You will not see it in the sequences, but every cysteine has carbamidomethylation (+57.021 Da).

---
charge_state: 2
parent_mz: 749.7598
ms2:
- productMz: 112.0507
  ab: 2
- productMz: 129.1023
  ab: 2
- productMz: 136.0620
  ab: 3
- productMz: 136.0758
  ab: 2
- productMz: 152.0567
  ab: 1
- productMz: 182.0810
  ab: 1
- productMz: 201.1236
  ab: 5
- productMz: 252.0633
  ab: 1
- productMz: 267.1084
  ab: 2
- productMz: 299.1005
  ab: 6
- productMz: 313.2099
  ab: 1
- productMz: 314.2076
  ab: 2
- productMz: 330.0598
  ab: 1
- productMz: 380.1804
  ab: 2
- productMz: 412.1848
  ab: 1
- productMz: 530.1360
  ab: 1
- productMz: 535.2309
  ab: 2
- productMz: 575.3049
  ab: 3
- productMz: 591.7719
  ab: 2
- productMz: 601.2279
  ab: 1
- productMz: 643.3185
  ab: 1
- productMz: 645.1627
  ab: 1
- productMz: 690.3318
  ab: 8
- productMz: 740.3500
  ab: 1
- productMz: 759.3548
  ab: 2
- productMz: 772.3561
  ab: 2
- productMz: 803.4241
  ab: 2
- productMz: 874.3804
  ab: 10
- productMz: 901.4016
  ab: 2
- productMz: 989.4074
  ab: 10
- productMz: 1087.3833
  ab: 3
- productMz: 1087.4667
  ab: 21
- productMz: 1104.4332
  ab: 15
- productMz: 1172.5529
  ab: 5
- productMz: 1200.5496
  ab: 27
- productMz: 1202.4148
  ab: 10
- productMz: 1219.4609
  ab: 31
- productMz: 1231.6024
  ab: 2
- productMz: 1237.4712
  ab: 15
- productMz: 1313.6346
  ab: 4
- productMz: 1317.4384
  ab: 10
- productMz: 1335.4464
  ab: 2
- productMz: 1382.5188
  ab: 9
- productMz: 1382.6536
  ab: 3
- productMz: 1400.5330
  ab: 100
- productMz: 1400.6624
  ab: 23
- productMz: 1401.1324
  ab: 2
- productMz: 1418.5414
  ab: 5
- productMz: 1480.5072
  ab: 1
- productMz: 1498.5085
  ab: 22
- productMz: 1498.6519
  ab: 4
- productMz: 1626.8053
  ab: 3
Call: RRFDDS[+79.9663]DDDDY
Reliability: high, 99%
Modified residues: phosphorylation on S6
Calculated mass: 1497.5045 Da
Explained intensity: 33%
Bond coverage: 6 of 10
Protein match: Programmed cell death protein 5 (A0A913YXF1)
Residues: 120-130
Taxon: Exaiptasia diaphana
Stretches of unproven order: F3-D4, S6-D8
Matched peaks: 136.08 is imm. Y | 182.08 is y1 | 313.21 is b2 | 380.18 is b6-H3PO4++ | 575.30 is b4 | 690.33 is b5 | 759.35 is b6-H3PO4 | 874.38 is b7-H3PO4 | 989.41 is b8-H3PO4 | 1087.38 is b8 | 1104.43 is b9-H3PO4 | 1202.41 is b9 | 1219.46 is b10-H3PO4 | 1317.44 is b10 | 1498.51 is p

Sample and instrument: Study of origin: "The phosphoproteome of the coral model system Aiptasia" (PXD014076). Species sampled: Exaiptasia diaphana. Sample details: material: whole anemones; extract: TiO2 phosphopeptide enrichment after high pH fractionation. The digestion used trypsin. Note that fragments of known charge are reported as if singly charged.